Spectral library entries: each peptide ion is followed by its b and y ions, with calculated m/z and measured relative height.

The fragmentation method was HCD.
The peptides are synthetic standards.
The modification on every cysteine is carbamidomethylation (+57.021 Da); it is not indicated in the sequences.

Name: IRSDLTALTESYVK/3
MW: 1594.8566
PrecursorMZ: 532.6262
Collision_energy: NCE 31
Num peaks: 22
147.113 18 y1
246.181 8 y2
270.192 2 b2
343.695 13 b6^2
357.224 1 b3
363.687 7 y6^2
379.214 7 b7^2
409.245 6 y3
420.229 5 y7^2
435.756 2 b8^2
472.251 28 b4
486.280 6 b9^2
496.277 25 y4
585.336 44 b5
625.319 36 y5
686.383 38 b6
726.367 100 y6
757.420 95 b7
839.451 32 y7
870.504 15 b8
910.488 16 y8
1011.536 1 y9

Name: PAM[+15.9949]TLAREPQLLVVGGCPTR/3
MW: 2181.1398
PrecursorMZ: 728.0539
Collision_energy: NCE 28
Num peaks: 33
169.097 11 b2
316.133 13 b3
373.219 5 y3
373.684 9 y7^2
417.180 5 b4
423.219 1 y8^2
443.726 3 b8^2
492.253 4 b9^2
530.264 6 b5
533.250 4 y4
556.282 65 b10^2
590.271 18 y5
612.824 100 b11^2
647.293 90 y6
669.366 67 b12^2
718.900 34 b13^2
746.361 100 y7
757.403 4 b7
768.434 8 b14^2
791.430 5 y14^2
796.945 2 b15^2
826.949 23 y15^2
845.430 65 y8
883.491 12 y16^2
886.445 8 b8
934.015 33 y17^2
958.514 25 y9
1007.532 25 y18^2
1043.051 12 y19^2
1071.598 9 y10
1111.556 8 b10
1224.641 7 b11
1337.725 5 b12

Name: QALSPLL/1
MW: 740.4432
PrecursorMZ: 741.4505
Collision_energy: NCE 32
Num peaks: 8
200.103 26 b2
245.186 16 y2
313.187 42 b3
342.239 100 y3
400.219 24 b4
429.271 36 y4
497.272 5 b5
610.356 5 b6

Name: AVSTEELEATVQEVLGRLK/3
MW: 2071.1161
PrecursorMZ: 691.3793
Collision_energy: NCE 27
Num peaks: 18
171.113 17 b2
258.145 3 b3
473.319 4 y4
571.848 2 y10^2
586.404 3 y5
607.367 4 y11^2
671.888 8 y12^2
685.472 2 y6
728.430 12 y13^2
792.951 17 y14^2
814.515 2 y7
857.473 21 y15^2
907.997 17 y16^2
951.513 100 y17^2
1041.641 2 y9
1142.689 3 y10
1213.726 3 y11
1342.769 2 y12

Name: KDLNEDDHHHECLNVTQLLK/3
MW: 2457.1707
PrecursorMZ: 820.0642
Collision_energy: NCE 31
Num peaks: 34
147.113 100 y1
244.129 40 b2
260.197 100 y2
357.213 30 b3
373.281 30 y3
501.340 20 y4
552.739 30 b9^2
602.387 40 y5
621.268 30 b10^2
677.861 80 y11^2
685.790 60 b11^2
701.456 20 y6
715.326 40 b6
746.390 70 y12^2
765.805 20 b12^2
814.920 90 y13^2
822.347 30 b13^2
830.353 90 b7
872.433 30 y14^2
879.368 70 b14^2
928.903 70 b15^2
967.412 50 b8
979.427 60 b16^2
994.468 20 y16^2
1043.456 100 b17^2
1051.490 50 y17^2
1088.613 50 y9
1099.998 50 b18^2
1104.470 60 b9
1108.032 40 y18^2
1156.540 30 b19^2
1165.545 50 y19^2
1217.656 50 y10
1354.715 40 y11

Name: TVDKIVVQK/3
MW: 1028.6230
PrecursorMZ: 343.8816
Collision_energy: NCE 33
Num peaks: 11
147.113 61 y1
201.123 100 b2
275.171 57 y2
316.150 7 b3
357.747 13 y6^2
374.240 86 y3
415.261 11 y7^2
473.308 75 y4
557.329 15 b5
714.487 9 y6
829.514 12 y7

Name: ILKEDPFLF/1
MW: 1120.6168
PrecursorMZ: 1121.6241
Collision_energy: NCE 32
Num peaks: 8
279.170 11 y2
355.270 15 b3
484.313 25 b4
523.292 50 y4
599.340 100 b5
843.461 36 b7
895.456 34 y7
956.545 57 b8

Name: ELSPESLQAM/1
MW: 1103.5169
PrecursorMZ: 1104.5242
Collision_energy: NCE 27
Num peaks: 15
150.058 4 y1
243.134 2 b2
330.166 7 b3
349.154 13 y3
427.219 21 b4
462.238 4 y4
549.270 6 y5
556.261 15 b5
643.293 27 b6
678.313 2 y6
756.377 40 b7
775.365 100 y7
862.398 24 y8
884.436 33 b8
955.473 37 b9

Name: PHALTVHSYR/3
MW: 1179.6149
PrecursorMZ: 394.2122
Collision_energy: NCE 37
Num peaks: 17
175.119 50 y1
235.119 73 b2
281.640 49 y4^2
306.156 13 b3
331.174 5 y5^2
338.182 23 y2
381.698 7 y6^2
419.240 5 b4
425.214 100 y3
438.240 2 y7^2
520.288 4 b5
542.288 1 y9^2
562.273 63 y4
661.342 20 y5
762.389 36 y6
875.473 20 y7
946.510 15 y8

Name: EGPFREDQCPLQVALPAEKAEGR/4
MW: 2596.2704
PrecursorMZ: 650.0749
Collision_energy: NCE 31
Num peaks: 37
175.119 2 y1
187.071 2 b2
232.140 9 y2
280.661 2 y5^2
361.183 2 y3
380.701 1 y7^2
429.227 64 y8^2
432.220 9 y4
480.215 6 b8^2
485.769 14 y9^2
493.616 17 y14^3
521.288 18 y10^2
546.959 4 y15^3
560.230 9 b9^2
560.315 9 y5
570.822 31 y11^2
587.294 2 b5
608.756 2 b10^2
634.852 29 y12^2
665.298 4 b11^2
689.358 6 y6
691.394 9 y13^2
729.328 3 b12^2
739.920 33 y14^2
760.395 7 y7
778.862 1 b13^2
804.409 2 y21^3
819.935 4 y15^2
831.363 10 b7
857.448 100 y8
959.422 17 b8
970.532 14 y9
1041.569 26 y10
1119.452 19 b9
1140.637 8 y11
1268.696 3 y12
1329.589 4 b11

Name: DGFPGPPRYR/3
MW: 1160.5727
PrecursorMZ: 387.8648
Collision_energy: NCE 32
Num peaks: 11
173.056 4 b2
175.119 9 y1
338.182 2 y2
344.698 14 y5^2
373.209 29 y6^2
421.735 100 y7^2
495.269 6 y8^2
523.780 10 y9^2
591.336 3 y4
688.389 2 y5
745.410 5 y6

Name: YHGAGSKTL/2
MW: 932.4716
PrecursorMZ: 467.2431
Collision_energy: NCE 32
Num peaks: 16
132.102 9 y1
233.150 28 y2
301.130 100 b2
351.172 1 b7^2
358.151 13 b3
361.245 7 y3
385.711 38 y8^2
401.696 8 b8^2
429.188 5 b4
486.210 5 b5
505.298 5 y5
573.242 12 b6
576.335 3 y6
633.357 35 y7
701.337 12 b7
770.416 3 y8